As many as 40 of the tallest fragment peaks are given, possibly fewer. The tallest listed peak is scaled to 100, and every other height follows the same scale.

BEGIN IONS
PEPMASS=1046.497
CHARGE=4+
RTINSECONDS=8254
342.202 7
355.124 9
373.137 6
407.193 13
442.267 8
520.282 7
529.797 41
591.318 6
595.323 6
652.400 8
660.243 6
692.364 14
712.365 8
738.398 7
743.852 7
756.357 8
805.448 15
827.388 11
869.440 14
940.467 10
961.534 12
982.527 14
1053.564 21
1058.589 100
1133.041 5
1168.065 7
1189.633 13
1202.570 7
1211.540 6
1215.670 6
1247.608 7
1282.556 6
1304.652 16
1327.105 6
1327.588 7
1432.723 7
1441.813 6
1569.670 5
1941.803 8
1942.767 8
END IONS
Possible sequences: {"LIDPLGEMLAPSWEEHATC[Carbamidomethyl]LASAEEQDMPGVLTAIMEK": "probable, 90%"}
Mods: carbamidomethylation on C19
Elemental formula: C181H288N44O61S4
Theoretical neutral mass: 4181.9669 Da
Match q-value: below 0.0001
Measured neutral mass: 4181.959 Da
Stretches of unproven order: L1-D3, P4-E7, P11-A21, S22-E25, G30-V31, M36-K38
Peaks accounted for: b3 (342.202), int EQD-H2O (355.124), int EQD (373.137), y3 (407.193), y4 (520.282), y10^2+ (529.797), y5 (591.318), y11^2+ (595.323), y6 (692.364), b7 (738.398), y7 (805.448), b8 (869.440), y9 (961.534), b9 (982.527), b10 (1053.564), y10 (1058.589), b21^2+ (1168.065), y11 (1189.633), b22-H2O^2+ (1202.570), y12 (1304.652), y13 (1432.723)

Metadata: The sample was prepared from Cricetulus griseus. Sample details: strain: CHO-K1 (monoclonal antibody producing); material: cells; medium: SFM-II; treatment: temperature shift to 31 °C. Peptides were produced with trypsin as the protease. Acquired on Orbitrap Eclipse with HCD.